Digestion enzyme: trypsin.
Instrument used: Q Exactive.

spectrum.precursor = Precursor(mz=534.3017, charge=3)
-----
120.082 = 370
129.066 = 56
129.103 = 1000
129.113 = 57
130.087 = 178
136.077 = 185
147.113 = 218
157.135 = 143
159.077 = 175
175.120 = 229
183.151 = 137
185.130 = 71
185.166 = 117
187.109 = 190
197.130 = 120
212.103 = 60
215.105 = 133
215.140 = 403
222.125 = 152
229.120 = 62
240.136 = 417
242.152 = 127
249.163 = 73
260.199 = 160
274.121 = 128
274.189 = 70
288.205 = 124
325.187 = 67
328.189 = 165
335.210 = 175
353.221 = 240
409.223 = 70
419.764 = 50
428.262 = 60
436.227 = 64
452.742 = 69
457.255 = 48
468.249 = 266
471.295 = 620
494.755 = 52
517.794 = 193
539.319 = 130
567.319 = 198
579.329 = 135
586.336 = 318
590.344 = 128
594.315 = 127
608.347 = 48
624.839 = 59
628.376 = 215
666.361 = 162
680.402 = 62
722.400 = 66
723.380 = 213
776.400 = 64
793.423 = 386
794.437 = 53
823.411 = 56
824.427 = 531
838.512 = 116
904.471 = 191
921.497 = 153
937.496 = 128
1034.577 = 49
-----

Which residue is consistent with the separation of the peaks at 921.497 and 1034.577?
Gap of 113.080 observed, consistent with residue mass 113.084 for leucine or isoleucine (L/I).

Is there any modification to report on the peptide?
Yes, it has cyclisation to pyroglutamate on the N-terminus.

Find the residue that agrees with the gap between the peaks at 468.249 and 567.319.
The gap comes to 99.070. The residue that fits is valine (V), residue mass 99.068.

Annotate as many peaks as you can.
[(129.103, "y1-H2O"), (130.087, "y1-NH3"), (147.113, "y1"), (222.125, "b2-H2O"), (240.136, "b2"), (260.199, "y2"), (325.187, "int(PNL)"), (328.189, "int(LDV)"), (335.210, "b3-H2O"), (353.221, "b3"), (452.742, "y8-NH3²⁺"), (468.249, "b4"), (471.295, "y4"), (517.794, "y9²⁺"), (539.319, "a5"), (567.319, "b5"), (624.839, "y11²⁺"), (680.402, "b6"), (722.400, "y6"), (904.471, "y8-NH3"), (921.497, "y8"), (1034.577, "y9")]

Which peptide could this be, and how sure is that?
(-17.03)-QKLDVLQANHPNLK
Estimated probability: 0.99